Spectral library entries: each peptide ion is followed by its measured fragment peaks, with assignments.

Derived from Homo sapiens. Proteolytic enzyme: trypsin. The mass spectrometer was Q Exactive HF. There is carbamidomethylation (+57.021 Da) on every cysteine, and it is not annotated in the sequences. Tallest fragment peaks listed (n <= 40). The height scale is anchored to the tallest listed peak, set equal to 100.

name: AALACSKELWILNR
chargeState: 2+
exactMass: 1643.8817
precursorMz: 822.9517
mz_values: [110.071,110.111,120.080,129.102,130.087,134.618,136.076,143.118,171.113,175.119,199.180,201.124,208.339,211.144,226.495,227.176,256.166,267.022,284.196,289.162,302.509,327.203,402.245,505.217,515.329,542.539,659.853,695.370,701.412,751.912,814.487,831.394,898.459,905.406,943.529,1071.621,1158.653,1262.551,1318.689,1389.708]
intensity_values: [17,12,15,45,12,13,15,20,16,54,13,12,21,20,13,15,100,14,24,15,13,49,24,13,47,15,26,55,49,26,58,15,57,95,78,26,81,20,94,63]
ann: [null,null,null,null,null,null,null,null,null,"y1","int(IL-CO)",null,null,null,null,"int(IL)","b3",null,null,"y2",null,"b4","y3",null,"y4",null,"y10(2+)","y11(2+)","y5","y12(2+)","y6","b8",null,null,"y7","y8","y9",null,"y10","y11"]
Chance of being right: 99%

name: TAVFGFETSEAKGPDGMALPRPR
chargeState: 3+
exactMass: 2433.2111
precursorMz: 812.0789
mz_values: [120.081,129.102,145.097,173.092,175.119,205.097,219.150,227.139,247.144,272.160,278.114,304.165,377.182,449.258,525.324,583.810,647.853,653.663,672.670,683.375,721.692,747.901,791.413,841.935,897.510,897.937,906.454,979.996,999.488,1008.502,1073.030,1073.534,1074.015,1082.038,1092.552,1119.484,1131.578,1149.573,1166.602,1266.555]
intensity_values: [29,7,49,100,3,3,12,16,3,40,6,3,3,15,8,20,9,5,13,20,14,11,20,33,42,8,27,19,8,85,3,10,7,76,3,6,18,6,6,8]
ann: ["F immonium",null,"a2","b2","y1","int(FG)","int(VF-CO)",null,"int(VF)","b3",null,"int(VFG)",null,"y8(2+)","y4","y11(2+)","y12(2+)",null,null,"y13(2+)","y20(3+)","y14(2+)","y15(2+)","y16(2+)","y8","y17-NH3(2+)","y17(2+)","y18(2+)","y19-H2O(2+)","y19(2+)","b21-H2O(2+)",null,null,"b21(2+)","y10-NH3",null,"y21(2+)","y11-NH3","y11",null]
Chance of being right: 99%